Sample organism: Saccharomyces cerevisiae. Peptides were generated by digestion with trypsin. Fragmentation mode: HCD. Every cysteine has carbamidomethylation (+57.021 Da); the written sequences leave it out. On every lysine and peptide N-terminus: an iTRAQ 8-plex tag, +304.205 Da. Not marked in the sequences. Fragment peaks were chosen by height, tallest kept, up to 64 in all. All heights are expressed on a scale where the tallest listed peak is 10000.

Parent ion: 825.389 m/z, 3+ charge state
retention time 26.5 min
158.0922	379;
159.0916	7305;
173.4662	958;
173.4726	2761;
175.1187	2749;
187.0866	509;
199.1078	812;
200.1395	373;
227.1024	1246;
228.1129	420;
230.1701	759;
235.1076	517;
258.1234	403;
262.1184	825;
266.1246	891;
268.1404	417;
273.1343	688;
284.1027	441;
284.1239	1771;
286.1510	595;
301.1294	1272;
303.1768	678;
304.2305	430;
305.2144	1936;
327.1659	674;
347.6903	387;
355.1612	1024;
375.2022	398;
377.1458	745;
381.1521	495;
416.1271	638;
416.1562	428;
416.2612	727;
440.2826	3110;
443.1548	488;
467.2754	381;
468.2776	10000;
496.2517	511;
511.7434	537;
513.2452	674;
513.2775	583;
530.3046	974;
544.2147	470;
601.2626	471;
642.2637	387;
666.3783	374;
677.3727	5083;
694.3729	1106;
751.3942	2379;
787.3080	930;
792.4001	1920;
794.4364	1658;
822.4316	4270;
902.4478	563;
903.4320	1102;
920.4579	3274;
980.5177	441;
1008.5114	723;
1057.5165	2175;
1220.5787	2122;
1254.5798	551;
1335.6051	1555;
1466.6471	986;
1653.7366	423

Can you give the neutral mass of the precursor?
First m/z − 1.00728, then × 3: 2473.145 Da.

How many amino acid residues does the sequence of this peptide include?
It has 17 residues.

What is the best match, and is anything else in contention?
* YPEGAWMDYHQDFNLQR [99%]

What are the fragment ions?
- b1+, 468.2776
- W immonium, 159.0916
- y5+, 677.3727
- b5+, 822.4316
- y7+, 920.4579
- a1+, 440.2826
- y1+, 175.1187
- b4+, 751.3942
- y8+, 1057.5165
- y9+, 1220.5787
- intact tag, 305.2144
- y6+, 792.4001
- internal PEG, 284.1239
- a5+, 794.4364
- y10+, 1335.6051
- internal YH, 301.1294
- internal PE, 227.1024
- b3+, 694.3729
- y7-NH3+, 903.4320
- internal PEGA, 355.1612
- y11+, 1466.6471
- y4+, 530.3046
- internal HQ, 266.1246
- internal FN, 262.1184
- internal PE-CO, 199.1078
- internal DFN, 377.1458
- y3+, 416.2612
- b6+, 1008.5114
- internal YH-CO, 273.1343
- y2+, 303.1768
- y2-NH3+, 286.1510
- y4-NH3+, 513.2775
- y7-H2O+, 902.4478
- b8+, 1254.5798
- internal HQD, 381.1521
- internal DYHQ, 544.2147
- a6+, 980.5177
- internal DYH, 416.1562
- internal AW, 258.1234
- internal FNL, 375.2022
- y1-NH3+, 158.0922
- a3+, 666.3783

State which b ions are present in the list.
b1, b3, b4, b5, b6 and b8.